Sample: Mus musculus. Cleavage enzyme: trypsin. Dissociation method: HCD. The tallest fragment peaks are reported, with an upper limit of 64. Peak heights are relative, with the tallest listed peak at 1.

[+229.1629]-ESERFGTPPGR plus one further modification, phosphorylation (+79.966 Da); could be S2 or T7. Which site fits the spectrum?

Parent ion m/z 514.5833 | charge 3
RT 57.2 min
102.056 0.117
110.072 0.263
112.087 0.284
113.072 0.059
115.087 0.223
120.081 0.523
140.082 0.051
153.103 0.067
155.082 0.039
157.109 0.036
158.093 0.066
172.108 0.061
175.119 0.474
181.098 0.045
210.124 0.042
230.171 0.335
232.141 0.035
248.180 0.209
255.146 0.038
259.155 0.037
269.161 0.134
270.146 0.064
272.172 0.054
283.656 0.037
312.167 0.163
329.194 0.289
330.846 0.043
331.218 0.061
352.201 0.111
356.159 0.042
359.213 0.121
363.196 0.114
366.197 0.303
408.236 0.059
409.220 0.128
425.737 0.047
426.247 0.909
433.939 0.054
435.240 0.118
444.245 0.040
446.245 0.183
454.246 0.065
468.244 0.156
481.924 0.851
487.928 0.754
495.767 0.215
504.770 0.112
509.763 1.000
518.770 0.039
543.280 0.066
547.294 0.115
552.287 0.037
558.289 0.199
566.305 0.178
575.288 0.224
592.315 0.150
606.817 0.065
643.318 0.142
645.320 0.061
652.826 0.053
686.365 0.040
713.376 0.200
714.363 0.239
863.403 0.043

There is a fit between b(2) at 446.245, b(6)++ at 468.244 and b(3) at 575.288 and T7, and none between b(2) at 446.245, b(6)++ at 468.244 and b(3) at 575.288 and S2. T7 bears the modification, and the peptide is [+229.1629]-ESERFGT[+79.9663]PPGR.

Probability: 0.99
Fragment ions:
102.056 → imm E
112.087 → imm R-NH3
120.081 → imm F
155.082 → PG internal
157.109 → y(1)-H2O
158.093 → y(1)-NH3
175.119 → y(1)
230.171 → intact tag
232.141 → y(2)
255.146 → y(5)-H3PO4++
283.656 → y(6)-H3PO4++
312.167 → y(3)-NH3
329.194 → y(3)
331.218 → a(1)
359.213 → b(1)
366.197 → b(4)++
408.236 → y(4)-H2O
409.220 → y(4)-NH3
426.247 → y(4)
435.240 → y(8)-H3PO4++
446.245 → b(2)
468.244 → b(6)++
481.924 → precursor-H3PO4+++
509.763 → b(7)-H3PO4++
543.280 → y(10)-H3PO4++
547.294 → a(3)
558.289 → b(8)-H3PO4++
566.305 → y(6)-H3PO4
575.288 → b(3)
606.817 → b(9)-H3PO4++
713.376 → b(4)-H2O
714.363 → b(4)-NH3